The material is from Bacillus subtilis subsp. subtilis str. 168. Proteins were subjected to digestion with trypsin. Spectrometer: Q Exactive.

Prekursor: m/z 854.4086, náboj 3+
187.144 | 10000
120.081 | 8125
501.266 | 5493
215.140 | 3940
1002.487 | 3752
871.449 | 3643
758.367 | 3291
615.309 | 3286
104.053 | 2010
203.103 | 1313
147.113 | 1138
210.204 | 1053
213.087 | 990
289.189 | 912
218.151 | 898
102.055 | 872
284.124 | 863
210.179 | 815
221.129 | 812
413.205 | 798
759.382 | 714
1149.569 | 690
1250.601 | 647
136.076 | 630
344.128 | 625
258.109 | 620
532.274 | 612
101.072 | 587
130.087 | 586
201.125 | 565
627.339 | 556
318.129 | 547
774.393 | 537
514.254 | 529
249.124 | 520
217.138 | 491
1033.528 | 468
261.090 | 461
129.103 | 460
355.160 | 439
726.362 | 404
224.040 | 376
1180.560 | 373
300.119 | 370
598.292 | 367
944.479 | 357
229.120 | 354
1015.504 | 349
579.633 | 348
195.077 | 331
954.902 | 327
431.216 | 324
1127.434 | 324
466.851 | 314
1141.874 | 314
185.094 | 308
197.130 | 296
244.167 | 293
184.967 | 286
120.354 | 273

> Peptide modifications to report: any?
Yes, namely methylation on E17.

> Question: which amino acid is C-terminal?
K, that is, lysine.

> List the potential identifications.
TITDTLFSTAMETFMLE[Methyl]NPDAAK
P(correct): 0.90
Alternative assignments: none

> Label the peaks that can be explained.
102.055: immonium E, 104.053: immonium M, 120.081: immonium F, 129.103: y1-H2O, 130.087: y1-NH3, 147.113: y1, 185.094: PD-CO internal, 187.144: a2, 197.130: b2-H2O, 201.125: y2-NH3, 213.087: PD internal, 215.140: b2, 218.151: y2, 221.129: TF-CO internal, 249.124: TF internal, 258.109: E[Methyl]N internal, 261.090: ME internal, 284.124: PDA internal, 289.189: y3, 300.119: TDT-H2O internal, 318.129: TDT internal, 355.160: E[Methyl]NP internal, 413.205: b4-H2O, 431.216: b4, 501.266: y5, 514.254: b5-H2O, 598.292: y6-NH3, 615.309: y6, 627.339: b6-H2O, 758.367: y7, 774.393: b7-H2O, 871.449: y8, 1002.487: y9, 1015.504: y18++, 1033.528: b10-H2O, 1149.569: y10, 1250.601: y11

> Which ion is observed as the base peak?
mz=187.144; ion=a2; description=the first 2 residues (TI), charge 1+, minus CO